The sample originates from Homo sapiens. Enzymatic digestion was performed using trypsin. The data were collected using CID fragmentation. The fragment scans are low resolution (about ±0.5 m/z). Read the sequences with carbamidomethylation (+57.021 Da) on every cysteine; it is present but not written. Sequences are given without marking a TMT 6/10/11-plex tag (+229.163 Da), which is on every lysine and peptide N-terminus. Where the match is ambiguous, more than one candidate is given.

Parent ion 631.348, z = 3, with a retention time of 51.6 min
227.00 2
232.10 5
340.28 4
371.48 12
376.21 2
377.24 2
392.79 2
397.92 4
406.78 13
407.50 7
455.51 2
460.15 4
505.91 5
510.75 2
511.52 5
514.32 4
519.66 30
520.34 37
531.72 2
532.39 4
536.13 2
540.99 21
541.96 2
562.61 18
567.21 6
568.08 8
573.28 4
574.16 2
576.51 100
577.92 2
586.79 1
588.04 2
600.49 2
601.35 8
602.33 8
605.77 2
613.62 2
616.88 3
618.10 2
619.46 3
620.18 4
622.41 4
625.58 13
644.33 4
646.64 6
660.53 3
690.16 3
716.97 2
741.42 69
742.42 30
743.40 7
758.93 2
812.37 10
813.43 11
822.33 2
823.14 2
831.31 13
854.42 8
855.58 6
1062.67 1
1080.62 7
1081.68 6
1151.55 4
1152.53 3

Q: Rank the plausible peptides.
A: FHSPNPEIPALLDGR [very strong, 99%]

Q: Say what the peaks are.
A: 576.51 = b(8)++, 741.42 = y(7), 742.42 = y(7) isotope, 519.66 = b(7)++, 540.99 = y(10)++, 831.31 = b(13)++, 406.78 = b(5)++, 625.58 = p-H2O+++, 371.48 = y(7)++, 812.37 = b(5), 854.42 = y(8), 601.35 = b(3), 1080.62 = y(10), 855.58 = y(8) isotope, 1081.68 = y(10) isotope, 232.10 = y(2), 1151.55 = b(8), 644.33 = y(6), 514.32 = b(2), 460.15 = y(4), 1152.53 = b(8) isotope, 660.53 = b(10)++, 377.24 = b(1), 510.75 = b(7)-H2O++